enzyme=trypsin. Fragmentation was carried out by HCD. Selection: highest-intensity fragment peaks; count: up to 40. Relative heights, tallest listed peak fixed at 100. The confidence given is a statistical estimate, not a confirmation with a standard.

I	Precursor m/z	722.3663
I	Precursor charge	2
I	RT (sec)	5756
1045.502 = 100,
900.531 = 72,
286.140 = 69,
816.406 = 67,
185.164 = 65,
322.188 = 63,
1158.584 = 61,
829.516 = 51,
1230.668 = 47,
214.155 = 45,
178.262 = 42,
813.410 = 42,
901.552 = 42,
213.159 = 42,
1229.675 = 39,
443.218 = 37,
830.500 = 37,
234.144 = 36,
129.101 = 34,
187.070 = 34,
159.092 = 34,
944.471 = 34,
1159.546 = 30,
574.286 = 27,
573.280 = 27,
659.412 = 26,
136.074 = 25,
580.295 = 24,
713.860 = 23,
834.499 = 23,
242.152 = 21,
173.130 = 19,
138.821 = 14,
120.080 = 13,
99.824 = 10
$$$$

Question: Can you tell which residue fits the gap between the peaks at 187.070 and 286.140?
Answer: The spacing of 99.070 matches valine (V), whose residue mass is 99.068.

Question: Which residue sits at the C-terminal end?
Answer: Arginine, i.e. R.

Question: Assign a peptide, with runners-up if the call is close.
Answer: DAVLTQIEHDFR (prob. 99%)

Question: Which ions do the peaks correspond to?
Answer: [(120.080, "imm F"), (187.070, "b2"), (286.140, "b3"), (322.188, "y2"), (713.860, "precursor-NH3++"), (816.406, "y6"), (944.471, "y7"), (1045.502, "y8"), (1158.584, "y9")]

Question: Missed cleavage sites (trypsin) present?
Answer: None present.

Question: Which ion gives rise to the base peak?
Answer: At m/z 1045.502 the ion is y8, which denotes the last 8 residues (TQIEHDFR), charge 1+.